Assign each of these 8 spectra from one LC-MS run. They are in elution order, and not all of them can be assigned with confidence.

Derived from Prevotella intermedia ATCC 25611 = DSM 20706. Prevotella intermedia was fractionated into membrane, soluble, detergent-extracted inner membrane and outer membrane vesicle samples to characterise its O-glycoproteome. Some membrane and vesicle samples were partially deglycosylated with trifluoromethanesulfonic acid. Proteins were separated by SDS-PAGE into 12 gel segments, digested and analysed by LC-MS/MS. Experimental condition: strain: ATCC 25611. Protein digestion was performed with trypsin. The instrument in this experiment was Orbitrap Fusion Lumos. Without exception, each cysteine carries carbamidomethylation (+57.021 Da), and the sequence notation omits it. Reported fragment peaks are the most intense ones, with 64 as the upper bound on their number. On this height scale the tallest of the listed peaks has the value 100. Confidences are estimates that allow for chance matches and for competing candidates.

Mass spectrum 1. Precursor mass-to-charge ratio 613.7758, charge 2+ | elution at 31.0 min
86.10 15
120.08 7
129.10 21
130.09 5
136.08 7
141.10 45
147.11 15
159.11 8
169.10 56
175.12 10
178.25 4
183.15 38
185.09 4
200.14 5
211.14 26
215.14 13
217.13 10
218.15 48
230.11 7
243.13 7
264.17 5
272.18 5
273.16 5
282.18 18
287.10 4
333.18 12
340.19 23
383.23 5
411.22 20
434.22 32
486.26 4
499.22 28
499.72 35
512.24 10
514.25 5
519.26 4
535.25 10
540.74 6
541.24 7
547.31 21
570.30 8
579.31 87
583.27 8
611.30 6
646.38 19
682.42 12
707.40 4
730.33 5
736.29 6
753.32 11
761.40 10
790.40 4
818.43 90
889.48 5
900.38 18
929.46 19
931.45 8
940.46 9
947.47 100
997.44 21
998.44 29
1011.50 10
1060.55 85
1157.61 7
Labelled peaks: y1 (175.12), y5 (535.25), y6 (753.32), y7 (900.38), y8 (997.44), y8++ (499.22), b3 (230.11), y6-NH3 (736.29), y9-H2O++ (540.74), Imm-F (120.08), y8++ iso1 (499.72), y9-H2O++ iso1 (541.24)
Peptide call: GATPFW[Dioxidation]STGDR, toss-up

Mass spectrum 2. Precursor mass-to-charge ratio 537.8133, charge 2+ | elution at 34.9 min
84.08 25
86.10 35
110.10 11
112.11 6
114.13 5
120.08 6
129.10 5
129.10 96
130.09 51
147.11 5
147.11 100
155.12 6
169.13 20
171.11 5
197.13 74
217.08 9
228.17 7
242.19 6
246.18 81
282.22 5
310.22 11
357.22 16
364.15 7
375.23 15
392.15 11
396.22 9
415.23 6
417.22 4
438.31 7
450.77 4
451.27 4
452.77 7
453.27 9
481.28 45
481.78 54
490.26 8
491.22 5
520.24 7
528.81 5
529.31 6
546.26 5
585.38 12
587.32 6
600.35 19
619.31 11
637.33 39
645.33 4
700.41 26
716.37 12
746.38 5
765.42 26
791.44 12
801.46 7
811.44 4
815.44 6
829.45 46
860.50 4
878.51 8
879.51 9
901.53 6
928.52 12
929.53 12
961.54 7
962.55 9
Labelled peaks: none made
Peptide call: none found

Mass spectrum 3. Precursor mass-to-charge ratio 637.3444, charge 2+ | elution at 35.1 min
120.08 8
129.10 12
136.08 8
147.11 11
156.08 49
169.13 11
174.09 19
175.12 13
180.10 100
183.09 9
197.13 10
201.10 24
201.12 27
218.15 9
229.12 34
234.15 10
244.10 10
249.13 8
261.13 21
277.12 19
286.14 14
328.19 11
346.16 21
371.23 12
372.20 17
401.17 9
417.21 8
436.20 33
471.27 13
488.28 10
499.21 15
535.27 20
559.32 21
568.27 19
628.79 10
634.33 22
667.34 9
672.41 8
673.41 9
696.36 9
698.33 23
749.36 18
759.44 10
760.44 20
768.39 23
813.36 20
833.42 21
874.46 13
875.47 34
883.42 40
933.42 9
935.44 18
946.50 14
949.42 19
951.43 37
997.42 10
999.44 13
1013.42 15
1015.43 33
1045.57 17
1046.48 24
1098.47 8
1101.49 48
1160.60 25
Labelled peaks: y1 (147.11), y2 (234.15), y6 (696.36), y7 (833.42), y7++ (417.21), y8 (946.50), y9 (1045.57), b2 (229.12), b3 (328.19), y1-H2O (129.10), b8-H2O (875.47), a2 (201.12), Imm-F (120.08)
Peptide call: DIVLHN[Deamidated]VTFSK, very likely
Elemental formula: C58H92N14O18
Calculated mass: 1272.6714 Da

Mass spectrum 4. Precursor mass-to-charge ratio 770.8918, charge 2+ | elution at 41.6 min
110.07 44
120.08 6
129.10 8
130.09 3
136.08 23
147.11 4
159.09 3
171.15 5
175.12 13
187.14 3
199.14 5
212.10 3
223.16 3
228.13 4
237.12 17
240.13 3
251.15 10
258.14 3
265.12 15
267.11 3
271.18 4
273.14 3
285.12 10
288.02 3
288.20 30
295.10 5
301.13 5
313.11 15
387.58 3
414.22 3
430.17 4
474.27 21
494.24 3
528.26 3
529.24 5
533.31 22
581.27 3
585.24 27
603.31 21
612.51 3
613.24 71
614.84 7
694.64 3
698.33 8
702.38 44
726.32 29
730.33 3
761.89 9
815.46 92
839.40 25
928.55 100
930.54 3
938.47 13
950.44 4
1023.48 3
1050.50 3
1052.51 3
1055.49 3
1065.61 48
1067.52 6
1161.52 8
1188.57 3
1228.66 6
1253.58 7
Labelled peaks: y1 (175.12), y2 (288.20), y4 (474.27), y5 (603.31), y6 (702.38), y7 (815.46), y8 (928.55), y9 (1065.61), y9++ (533.31), y10 (1228.66), y10++ (614.84), b4 (313.11), b6 (613.24), b7 (726.32), b8 (839.40), b9 (938.47), b10 (1067.52), b12 (1253.58), y2-NH3 (271.18), b4-H2O (295.10), a4 (285.12), a6 (585.24), a7 (698.33), prec-H2O++ (761.89), int. HL-CO (223.16), int. TY-CO (237.12), int. HL (251.15), int. TY (265.12), int. YH-CO (273.14), int. YH (301.13), int. YHL (414.22), Imm-H (110.07), Imm-Y (136.08)
Peptide call: GD[Dehydrated]GTYHLLVEGELR, likely; GDGT[Dehydrated]YHLLVEGELR, long shot
These differ only in where the modification sits.

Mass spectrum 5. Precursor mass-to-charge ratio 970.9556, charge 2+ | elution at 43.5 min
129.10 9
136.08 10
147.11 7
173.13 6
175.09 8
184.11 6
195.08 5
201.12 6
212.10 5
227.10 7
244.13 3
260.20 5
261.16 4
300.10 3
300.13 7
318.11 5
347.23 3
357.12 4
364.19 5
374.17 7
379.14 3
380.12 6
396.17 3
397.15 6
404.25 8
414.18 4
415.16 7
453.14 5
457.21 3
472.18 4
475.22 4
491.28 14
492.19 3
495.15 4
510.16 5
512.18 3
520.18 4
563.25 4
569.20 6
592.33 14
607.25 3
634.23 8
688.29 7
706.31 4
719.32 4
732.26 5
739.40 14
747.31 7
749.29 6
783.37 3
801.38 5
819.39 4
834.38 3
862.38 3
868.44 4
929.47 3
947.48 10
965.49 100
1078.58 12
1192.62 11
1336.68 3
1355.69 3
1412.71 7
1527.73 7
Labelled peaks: y1 (147.11), y2 (260.20), y3 (347.23), y4 (404.25), y5 (491.28), y6 (592.33), y7 (739.40), y8 (868.44), y9 (965.49), y10 (1078.58), y11 (1192.62), y12 (1355.69), y13 (1412.71), y14 (1527.73), b2 (212.10), b3 (414.18), b6 (749.29), y1-H2O (129.10), y9-H2O (947.48), b2-NH3 (195.08), b3-H2O (396.17), b3-NH3 (397.15), b4-NH3 (512.18), b5-NH3 (569.20), b6-NH3 (732.26), a2 (184.11), int. SL-CO (173.13), int. SL (201.12), int. PE (227.10), int. PW[Oxidation] (300.13), int. W[Oxidation]D (318.11), int. PEF (374.17), int. PW[Oxidation]D (415.16), int. PW[Oxidation]DG (472.18), int. PEFT (475.22), Imm-Y (136.08)
Peptide call: NPW[Oxidation]DGYNIPEFTSGSLK, likely

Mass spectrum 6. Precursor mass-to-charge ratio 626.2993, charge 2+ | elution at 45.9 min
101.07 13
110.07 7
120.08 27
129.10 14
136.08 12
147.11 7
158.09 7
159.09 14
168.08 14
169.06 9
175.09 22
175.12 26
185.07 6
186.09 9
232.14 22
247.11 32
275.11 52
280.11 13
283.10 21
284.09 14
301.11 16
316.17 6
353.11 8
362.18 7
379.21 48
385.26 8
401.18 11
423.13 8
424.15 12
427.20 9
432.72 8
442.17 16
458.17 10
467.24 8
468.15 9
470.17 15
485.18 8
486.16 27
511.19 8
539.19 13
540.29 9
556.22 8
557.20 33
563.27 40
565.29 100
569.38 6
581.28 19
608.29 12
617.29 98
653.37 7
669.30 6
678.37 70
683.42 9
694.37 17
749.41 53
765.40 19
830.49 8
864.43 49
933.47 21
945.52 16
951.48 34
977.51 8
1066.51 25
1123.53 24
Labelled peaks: y1 (175.12), y2 (232.14), y3 (379.21), y4 (565.29), y5 (678.37), y6 (749.41), y7 (951.48), y8 (1066.51), y9 (1123.53), b2 (186.09), b3 (301.11), y3-NH3 (362.18), b2-H2O (168.08), b2-NH3 (169.06), b3-H2O (283.10), b3-NH3 (284.09), b4-H2O (485.18), b4-NH3 (486.16), b5-H2O (556.22), b5-NH3 (557.20), b6-H2O (669.30), a1 (101.07), a2 (158.09), prec-H2O++ (617.29), Imm-F (120.08), Imm-W (159.09)
Peptide call: QGDW[Oxidation]AIWFGR, likely

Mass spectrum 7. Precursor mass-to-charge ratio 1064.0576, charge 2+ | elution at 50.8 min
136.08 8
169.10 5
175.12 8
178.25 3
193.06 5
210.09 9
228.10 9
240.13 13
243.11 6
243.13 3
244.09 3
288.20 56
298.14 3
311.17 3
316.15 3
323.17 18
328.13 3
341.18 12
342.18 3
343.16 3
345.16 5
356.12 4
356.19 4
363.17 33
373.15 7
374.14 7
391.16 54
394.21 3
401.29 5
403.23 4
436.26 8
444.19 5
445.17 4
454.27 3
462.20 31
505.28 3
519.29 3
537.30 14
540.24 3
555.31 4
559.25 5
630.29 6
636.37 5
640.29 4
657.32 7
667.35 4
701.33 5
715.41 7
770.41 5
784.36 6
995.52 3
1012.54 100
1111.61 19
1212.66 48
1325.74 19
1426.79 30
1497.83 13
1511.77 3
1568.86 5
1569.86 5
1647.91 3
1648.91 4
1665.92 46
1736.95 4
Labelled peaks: y1 (175.12), y2 (288.20), y3 (403.23), y7 (715.41), y10 (1012.54), y11 (1111.61), y12 (1212.66), y13 (1325.74), y14 (1426.79), y15 (1497.83), y16 (1568.86), y17 (1665.92), y18 (1736.95), b2 (228.10), b3 (391.16), b4 (462.20), b5 (559.25), b6 (630.29), b7 (701.33), y10-NH3 (995.52), y17-H2O (1647.91), y17-NH3 (1648.91), b2-H2O (210.09), b3-H2O (373.15), b3-NH3 (374.14), b4-H2O (444.19), b4-NH3 (445.17), b8-H2O (784.36), a3 (363.17), int. AP (169.10), int. APA (240.13), int. PAE (298.14), int. APAA (311.17), int. PAAT (341.18), int. AEAA (343.16), int. PAATI (454.27), int. PAATIT (555.31), Imm-Y (136.08), y16 iso1 (1569.86)
Peptide call: [Acetyl]-QGYAPAATITVPAEAAAVDLR, very likely
Elemental formula: C94H151N25O31
Calculated mass: 2126.1008 Da

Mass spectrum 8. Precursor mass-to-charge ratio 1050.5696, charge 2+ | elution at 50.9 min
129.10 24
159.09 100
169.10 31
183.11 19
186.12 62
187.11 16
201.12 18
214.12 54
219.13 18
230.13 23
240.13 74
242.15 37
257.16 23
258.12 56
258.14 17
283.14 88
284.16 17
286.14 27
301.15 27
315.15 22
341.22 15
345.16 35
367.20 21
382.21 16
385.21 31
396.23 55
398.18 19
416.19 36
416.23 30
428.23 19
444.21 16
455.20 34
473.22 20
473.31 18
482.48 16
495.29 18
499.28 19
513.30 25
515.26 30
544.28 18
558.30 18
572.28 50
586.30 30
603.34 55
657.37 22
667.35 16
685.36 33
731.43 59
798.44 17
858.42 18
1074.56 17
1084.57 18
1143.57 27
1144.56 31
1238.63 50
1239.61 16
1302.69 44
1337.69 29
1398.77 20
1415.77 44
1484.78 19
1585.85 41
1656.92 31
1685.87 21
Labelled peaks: y2 (219.13), y6 (603.34), y7 (731.43), y12 (1302.69), y13 (1415.77), y16 (1656.92), b2 (187.11), b3 (258.14), b5 (515.26), b6 (572.28), b7 (685.36), b8 (798.44), y2-H2O (201.12), b2-H2O (169.10), b3-H2O (240.13), b7-H2O (667.35), a6 (544.28), a7 (657.37), int. AGI (242.15), int. PTS (286.14), int. WAG (315.15), int. IIN (341.22), int. SAW (345.16), int. PTSV (385.21), int. SAWA (416.19), int. WAGI (428.23), int. INSE (444.21), Imm-W (159.09)
Peptide call: VSAWAGIINSELQKPTSVSL, near certain
Elemental formula: C94H154N24O30
Calculated mass: 2099.1263 Da